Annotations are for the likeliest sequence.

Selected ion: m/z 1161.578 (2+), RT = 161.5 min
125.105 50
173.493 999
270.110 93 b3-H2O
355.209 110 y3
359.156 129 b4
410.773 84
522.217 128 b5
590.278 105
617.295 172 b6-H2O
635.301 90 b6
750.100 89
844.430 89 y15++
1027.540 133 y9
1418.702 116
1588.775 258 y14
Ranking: {"ASEAYLVGLFEDTNLC(+57.02)AIHAK": "90%"}
Formula: C103H160N26O33S; Share of listed intensity explained: 45%; Bond coverage: 6 of 20; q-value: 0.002; Peptide ends: one end was not made by the enzyme

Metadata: Sample from Mus musculus. enzyme=trypsin. Acquisition details: instrument Orbitrap Fusion Lumos, fragmentation HCD.